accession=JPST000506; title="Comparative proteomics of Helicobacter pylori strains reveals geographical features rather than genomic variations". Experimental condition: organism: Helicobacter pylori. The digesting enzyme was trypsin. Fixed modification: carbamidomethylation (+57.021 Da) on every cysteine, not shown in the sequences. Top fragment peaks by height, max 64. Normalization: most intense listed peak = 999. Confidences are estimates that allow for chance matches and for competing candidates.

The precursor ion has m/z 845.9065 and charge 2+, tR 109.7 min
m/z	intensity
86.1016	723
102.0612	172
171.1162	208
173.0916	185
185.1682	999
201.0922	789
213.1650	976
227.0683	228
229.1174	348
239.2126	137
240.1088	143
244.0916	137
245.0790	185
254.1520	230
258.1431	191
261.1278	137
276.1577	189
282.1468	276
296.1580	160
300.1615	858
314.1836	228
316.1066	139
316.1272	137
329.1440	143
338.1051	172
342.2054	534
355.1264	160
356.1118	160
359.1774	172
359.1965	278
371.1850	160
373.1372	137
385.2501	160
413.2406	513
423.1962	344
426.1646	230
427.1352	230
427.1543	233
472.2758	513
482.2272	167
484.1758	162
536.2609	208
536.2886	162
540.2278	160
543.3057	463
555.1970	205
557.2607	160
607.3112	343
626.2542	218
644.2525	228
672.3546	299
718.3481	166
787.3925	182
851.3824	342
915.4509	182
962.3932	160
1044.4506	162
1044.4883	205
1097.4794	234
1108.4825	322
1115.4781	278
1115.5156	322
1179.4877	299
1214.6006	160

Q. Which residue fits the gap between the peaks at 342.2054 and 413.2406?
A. The separation is 71.0352, consistent with alanine (A) at residue mass 71.0371.

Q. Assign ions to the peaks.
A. y(2) +EK (276.16); y(3) +M[+15.9949] (423.20); y(5) +AL (607.31); y(7) +DE (851.38); y(9) +EQ (1108.48); b(3) +LVE (342.21); b(4) +A (413.24); y(2)-H2O (258.14); y(3)-CH4SO (359.20); y(4)-CH4SO (472.28); y(6)-CH4SO (672.35); y(6)-H2O (718.35); y(9)-CH4SO (1044.49); y(11)-CH4SO (1214.60); a(2) (185.17); internal AEQ (329.14); internal EQD-H2O (355.13); internal EQD (373.14)

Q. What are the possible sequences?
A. LVEAVAEQDEALM[+15.9949]EK (confidence 99%)

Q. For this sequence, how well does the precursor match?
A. The m/z calculates to 845.9138, so the error is -8.7 ppm.

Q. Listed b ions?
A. b3 and b4.